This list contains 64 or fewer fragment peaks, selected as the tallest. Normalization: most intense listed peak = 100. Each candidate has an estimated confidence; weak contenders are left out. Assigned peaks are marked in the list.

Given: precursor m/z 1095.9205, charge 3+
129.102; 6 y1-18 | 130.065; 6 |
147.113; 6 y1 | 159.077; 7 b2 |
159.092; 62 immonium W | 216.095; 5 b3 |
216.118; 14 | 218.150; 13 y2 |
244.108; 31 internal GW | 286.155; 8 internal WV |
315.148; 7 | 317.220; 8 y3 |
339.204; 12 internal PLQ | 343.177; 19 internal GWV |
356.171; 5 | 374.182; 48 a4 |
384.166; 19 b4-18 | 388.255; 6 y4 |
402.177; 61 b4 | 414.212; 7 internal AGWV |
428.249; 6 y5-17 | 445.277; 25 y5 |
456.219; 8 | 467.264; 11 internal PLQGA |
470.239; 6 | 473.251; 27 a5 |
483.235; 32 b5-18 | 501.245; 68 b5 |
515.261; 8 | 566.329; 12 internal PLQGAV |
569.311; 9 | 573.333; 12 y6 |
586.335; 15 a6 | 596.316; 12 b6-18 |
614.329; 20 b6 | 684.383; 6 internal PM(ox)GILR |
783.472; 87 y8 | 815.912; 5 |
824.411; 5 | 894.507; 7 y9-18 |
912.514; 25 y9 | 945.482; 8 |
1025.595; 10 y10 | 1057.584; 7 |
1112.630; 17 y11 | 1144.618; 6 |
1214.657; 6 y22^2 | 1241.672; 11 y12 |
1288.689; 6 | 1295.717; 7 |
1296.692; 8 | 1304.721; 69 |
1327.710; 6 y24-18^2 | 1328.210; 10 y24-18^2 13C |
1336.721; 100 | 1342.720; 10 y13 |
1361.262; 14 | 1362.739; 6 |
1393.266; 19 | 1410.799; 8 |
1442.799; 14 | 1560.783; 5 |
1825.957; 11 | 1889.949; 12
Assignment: SAGWVIPM(ox)GILRPYLSWTESLEPLQGAVAK [firm, 99%]
Modified residues: oxidation on M8 | Chemical formula: C152H237N37O42S | Calculated monoisotopic mass: 3284.7268 Da | Precursor error: +3.9 ppm | Precursor neutral mass: 3284.740 Da

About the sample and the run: Protease used: trypsin. For these measurements the instrument was Orbitrap Exploris 480.